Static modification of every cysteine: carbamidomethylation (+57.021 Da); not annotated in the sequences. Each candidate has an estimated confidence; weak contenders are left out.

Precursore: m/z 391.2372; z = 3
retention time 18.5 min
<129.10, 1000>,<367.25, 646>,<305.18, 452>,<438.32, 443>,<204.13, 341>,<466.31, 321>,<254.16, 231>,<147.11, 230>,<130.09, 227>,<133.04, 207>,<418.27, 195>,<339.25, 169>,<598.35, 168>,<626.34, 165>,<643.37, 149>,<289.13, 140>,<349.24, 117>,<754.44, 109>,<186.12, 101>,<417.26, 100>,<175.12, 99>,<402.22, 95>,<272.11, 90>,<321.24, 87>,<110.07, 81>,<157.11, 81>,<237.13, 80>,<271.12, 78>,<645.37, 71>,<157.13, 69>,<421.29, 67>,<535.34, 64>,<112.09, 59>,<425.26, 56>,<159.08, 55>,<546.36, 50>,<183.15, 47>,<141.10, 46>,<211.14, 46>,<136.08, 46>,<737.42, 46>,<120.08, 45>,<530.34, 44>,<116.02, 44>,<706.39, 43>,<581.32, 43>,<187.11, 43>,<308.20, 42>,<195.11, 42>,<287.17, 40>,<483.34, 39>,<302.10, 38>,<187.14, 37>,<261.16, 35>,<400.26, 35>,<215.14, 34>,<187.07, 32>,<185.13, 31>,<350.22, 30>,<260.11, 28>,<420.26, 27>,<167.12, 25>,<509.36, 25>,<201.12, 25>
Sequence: RPLVCKITGK
P(correct): 99%
Also possible: none
PTMs: only the fixed ones
Error: -0.8 ppm
Explained intensity: 80%
Neutral mass: 1170.690 Da
Matched peaks:
m/z 147.11: y1
m/z 204.13: y2
m/z 305.18: y3
m/z 418.27: y4
m/z 546.36: y5
m/z 706.39: y6
m/z 254.16: b2
m/z 367.25: b3
m/z 466.31: b4
m/z 626.34: b5
m/z 754.44: b6
m/z 129.10: y1-H2O
m/z 130.09: y1-NH3
m/z 186.12: y2-H2O
m/z 187.11: y2-NH3
m/z 287.17: y3-H2O
m/z 201.12: y4-NH3^2
m/z 237.13: b2-NH3
m/z 349.24: b3-H2O
m/z 350.22: b3-NH3
m/z 175.12: b3-H2O^2
m/z 737.42: b6-NH3
m/z 425.26: b7-H2O^2
m/z 339.25: a3
m/z 438.32: a4
m/z 598.35: a5
m/z 159.08: int(TG)
m/z 183.15: int(PL-CO)
m/z 187.14: int(IT-CO)
m/z 211.14: int(PL)
m/z 215.14: int(IT)
m/z 260.11: int(VC)
m/z 289.13: int(CK)
m/z 402.22: int(CKI)
m/z 112.09: R-NH3 immonium
m/z 133.04: C(cam) immonium

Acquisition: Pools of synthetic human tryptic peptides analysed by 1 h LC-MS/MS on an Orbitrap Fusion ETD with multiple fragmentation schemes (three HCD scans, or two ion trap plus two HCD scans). For these spectra the fragmentation method was HCD. No biological sample was used; the peptides were synthesised.